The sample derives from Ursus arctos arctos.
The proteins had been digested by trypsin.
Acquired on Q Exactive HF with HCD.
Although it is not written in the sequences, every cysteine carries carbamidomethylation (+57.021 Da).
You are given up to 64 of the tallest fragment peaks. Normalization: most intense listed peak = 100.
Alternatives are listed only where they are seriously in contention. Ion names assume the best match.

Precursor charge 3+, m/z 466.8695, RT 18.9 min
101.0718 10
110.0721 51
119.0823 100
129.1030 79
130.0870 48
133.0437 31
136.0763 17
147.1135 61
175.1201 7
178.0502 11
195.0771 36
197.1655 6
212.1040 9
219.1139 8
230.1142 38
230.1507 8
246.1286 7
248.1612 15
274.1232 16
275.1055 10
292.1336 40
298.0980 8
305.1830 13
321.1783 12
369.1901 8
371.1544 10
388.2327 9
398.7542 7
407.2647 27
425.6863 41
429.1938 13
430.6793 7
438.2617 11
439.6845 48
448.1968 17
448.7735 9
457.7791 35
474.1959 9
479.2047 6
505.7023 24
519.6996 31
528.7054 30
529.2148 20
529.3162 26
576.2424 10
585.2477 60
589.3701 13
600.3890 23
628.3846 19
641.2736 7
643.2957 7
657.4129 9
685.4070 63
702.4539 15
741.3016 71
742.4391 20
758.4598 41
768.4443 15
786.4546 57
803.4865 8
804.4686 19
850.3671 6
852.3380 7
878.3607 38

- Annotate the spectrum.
  101.0718 = imm. Q | 110.0721 = imm. H | 133.0437 = imm. C(cam) | 212.1040 = b2-H2O | 230.1142 = b2 | 274.1232 = y2-H2O | 292.1336 = y2 | 369.1901 = PDR internal | 371.1544 = b6-NH3^2 | 429.1938 = y3 | 479.2047 = y7^2 | 576.2424 = y9-H2O^2 | 585.2477 = y9^2 | 641.2736 = y5 | 741.3016 = b6-NH3

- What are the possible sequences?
  TQPDRCPDHCL
Probability correct: 0.99